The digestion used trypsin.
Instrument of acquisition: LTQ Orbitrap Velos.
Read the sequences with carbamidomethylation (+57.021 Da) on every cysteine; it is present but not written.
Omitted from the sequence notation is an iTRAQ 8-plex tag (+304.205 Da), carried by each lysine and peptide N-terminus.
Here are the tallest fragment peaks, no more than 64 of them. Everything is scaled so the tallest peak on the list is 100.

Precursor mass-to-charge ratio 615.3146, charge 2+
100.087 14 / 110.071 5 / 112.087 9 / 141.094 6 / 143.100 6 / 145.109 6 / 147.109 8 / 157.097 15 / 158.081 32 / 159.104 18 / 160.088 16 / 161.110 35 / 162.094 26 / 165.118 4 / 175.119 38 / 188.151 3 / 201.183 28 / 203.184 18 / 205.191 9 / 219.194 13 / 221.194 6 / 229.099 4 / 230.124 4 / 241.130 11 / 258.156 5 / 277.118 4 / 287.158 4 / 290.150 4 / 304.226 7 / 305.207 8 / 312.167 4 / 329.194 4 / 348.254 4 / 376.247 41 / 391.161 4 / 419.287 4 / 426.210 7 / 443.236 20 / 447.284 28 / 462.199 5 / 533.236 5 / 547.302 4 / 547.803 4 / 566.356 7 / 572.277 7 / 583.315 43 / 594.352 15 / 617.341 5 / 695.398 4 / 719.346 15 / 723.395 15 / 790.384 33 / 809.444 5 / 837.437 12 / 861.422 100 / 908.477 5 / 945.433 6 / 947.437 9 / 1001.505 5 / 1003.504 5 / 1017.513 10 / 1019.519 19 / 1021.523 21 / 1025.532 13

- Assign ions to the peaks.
  y_1 175.119, b_1 376.247, b_2 447.284, b_3 594.352, b_4 723.395, b_5 837.437, b_6 908.477, y_2-64 258.156, y_3-64 329.194, y_4-64 443.236, y_5-64 572.277, y_6-64 719.346, y_7-64 790.384, a_1 348.254, a_2 419.287, a_3 566.356, a_4 695.398, a_5 809.444, precursor-64(2+) 583.315, immonium R-17 112.087

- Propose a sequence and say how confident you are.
  1. AAFENAM[Oxidation]R [99%]

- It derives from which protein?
  dihydroxy-acid dehydratase (PHATRDRAFT_20547, B7G0B2), residues 249 to 256.

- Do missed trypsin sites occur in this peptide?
  No missed sites.

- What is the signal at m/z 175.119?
  The peak at m/z 175.119 is y_1: the last residue (R), charge 1+.

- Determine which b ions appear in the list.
  b1, b2, b3, b4, b5 and b6.